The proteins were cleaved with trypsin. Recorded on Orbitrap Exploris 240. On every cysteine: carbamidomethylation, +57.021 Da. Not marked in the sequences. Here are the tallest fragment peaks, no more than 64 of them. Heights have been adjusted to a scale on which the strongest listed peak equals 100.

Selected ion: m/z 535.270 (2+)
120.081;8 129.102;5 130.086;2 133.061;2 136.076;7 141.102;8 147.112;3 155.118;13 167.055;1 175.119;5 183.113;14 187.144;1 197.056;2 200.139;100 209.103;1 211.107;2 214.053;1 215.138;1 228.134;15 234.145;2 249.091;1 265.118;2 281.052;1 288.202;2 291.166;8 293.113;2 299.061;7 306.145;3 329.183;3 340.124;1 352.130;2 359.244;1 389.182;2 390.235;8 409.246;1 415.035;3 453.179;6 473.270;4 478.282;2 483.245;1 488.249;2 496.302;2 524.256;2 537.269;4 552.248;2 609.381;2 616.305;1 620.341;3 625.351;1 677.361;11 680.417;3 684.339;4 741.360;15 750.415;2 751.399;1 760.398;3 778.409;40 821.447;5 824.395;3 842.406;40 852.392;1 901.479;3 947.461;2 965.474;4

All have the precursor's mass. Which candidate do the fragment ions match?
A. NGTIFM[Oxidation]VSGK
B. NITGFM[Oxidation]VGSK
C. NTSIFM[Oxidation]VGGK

B, that is, NITGFM[Oxidation]VGSK.

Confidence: confident, 99%
Peak labels: Imm-F (120.081); y1-H2O (129.102); y1-NH3 (130.086); y1 (147.112); internal IT-CO (187.144); a2 (200.139); b2-NH3 (211.107); internal IT (215.138); b2 (228.134); y2 (234.145); y3 (291.166); internal TGF (306.145); b3 (329.183); internal GFM[Oxidation] (352.130); y4 (390.235); internal TGFM[Oxidation] (453.179); y5-CH4SO (473.270); y5 (537.269); b6-CH4SO (616.305); y6-CH4SO (620.341); y7-CH4SO (677.361); y6 (684.339); y7 (741.360); y8-CH4SO (778.409); y8-H2O (824.395); y8 (842.406)